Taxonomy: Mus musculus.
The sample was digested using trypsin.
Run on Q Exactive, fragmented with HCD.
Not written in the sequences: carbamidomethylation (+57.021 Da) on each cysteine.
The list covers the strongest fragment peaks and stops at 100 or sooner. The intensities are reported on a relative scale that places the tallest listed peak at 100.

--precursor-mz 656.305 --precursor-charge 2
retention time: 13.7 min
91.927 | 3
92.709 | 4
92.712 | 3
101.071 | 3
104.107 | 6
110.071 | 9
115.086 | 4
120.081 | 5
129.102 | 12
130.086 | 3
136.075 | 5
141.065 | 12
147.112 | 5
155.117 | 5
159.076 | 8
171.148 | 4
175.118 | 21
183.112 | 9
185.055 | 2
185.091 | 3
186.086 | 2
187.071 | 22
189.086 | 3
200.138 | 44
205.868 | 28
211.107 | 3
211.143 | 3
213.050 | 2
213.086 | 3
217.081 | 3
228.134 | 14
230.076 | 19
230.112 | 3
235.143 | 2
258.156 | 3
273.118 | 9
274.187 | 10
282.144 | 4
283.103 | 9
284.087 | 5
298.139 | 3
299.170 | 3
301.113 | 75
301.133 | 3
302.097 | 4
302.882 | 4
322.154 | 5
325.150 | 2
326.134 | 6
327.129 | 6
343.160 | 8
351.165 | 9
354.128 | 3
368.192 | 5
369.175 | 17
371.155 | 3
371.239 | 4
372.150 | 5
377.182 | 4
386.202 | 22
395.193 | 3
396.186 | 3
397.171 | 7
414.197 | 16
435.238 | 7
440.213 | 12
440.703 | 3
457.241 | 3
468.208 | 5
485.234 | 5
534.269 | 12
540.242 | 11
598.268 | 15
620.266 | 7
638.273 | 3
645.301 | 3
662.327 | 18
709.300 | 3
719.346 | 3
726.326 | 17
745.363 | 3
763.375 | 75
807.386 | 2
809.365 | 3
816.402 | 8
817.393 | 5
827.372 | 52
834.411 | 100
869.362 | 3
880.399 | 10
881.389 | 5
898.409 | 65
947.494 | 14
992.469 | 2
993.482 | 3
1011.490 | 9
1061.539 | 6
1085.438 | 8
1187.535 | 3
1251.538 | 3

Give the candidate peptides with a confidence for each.
1. ADNLATQM[Dioxidation]LM[Oxidation]R: fairly high, 90%

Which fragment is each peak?
101.07 (immonium Q), 159.08 (a2), 175.12 (y1), 187.07 (b2), 258.16 (y2-64), 273.12 (a3), 283.10 (b3-18), 284.09 (b3-17), 299.17 (int. NLA), 301.11 (b3), 322.15 (y2), 343.16 (int. DNL), 371.24 (y3-64), 386.20 (a4), 396.19 (b4-18), 397.17 (b4-17), 414.20 (b4), 435.24 (y3), 440.70 (y7-18(2+)), 457.24 (a5), 468.21 (b5-17), 485.23 (b5), 534.27 (y4-64), 598.27 (y4), 662.33 (y5-64), 709.30 (y5-17), 726.33 (y5), 763.38 (y6-64), 809.37 (y6-18), 827.37 (y6), 834.41 (y7-64), 880.40 (y7-18), 881.39 (y7-17), 898.41 (y7), 947.49 (y8-64), 993.48 (y8-18), 1011.49 (y8), 1061.54 (y9-64)

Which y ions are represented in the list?
y1, y2, y3, y4, y5, y6, y7 and y8.

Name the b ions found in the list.
b2, b3, b4 and b5.